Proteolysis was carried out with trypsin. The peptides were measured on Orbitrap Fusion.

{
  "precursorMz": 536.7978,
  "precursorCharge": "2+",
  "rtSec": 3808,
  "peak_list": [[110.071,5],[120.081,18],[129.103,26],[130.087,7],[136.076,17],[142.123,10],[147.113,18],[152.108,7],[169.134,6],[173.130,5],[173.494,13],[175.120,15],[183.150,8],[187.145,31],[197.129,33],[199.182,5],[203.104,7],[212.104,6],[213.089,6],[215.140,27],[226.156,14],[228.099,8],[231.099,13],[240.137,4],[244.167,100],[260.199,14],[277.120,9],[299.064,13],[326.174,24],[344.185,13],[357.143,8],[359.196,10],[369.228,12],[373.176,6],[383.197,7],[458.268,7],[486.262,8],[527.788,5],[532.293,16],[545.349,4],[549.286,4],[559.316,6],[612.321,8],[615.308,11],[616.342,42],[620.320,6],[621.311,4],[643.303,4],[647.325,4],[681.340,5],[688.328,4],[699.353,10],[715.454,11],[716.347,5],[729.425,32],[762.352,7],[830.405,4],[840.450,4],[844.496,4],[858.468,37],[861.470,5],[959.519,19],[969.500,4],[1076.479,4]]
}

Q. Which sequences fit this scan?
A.
1) LTELGTVDPK (0.99)

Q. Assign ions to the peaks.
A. {"129.103": "y1-H2O", "130.087": "y1-NH3", "147.113": "y1", "187.145": "a2", "197.129": "b2-H2O", "203.104": "TE-CO internal", "213.089": "DP internal", "215.140": "b2", "226.156": "y2-H2O", "231.099": "TE internal", "244.167": "y2", "326.174": "b3-H2O", "344.185": "b3", "359.196": "y3", "373.176": "GTVD internal", "458.268": "y4", "527.788": "p-H2O++", "559.316": "y5", "616.342": "y6", "729.425": "y7", "840.450": "y8-H2O", "858.468": "y8", "959.519": "y9"}

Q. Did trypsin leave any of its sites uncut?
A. Zero missed sites.

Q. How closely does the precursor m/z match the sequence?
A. The error is -0.1 ppm relative to the theoretical m/z of 536.7979.

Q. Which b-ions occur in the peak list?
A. b2 and b3.

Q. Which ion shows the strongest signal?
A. Peak at m/z 244.167, assigned y2: the last 2 residues (PK), charge 1+.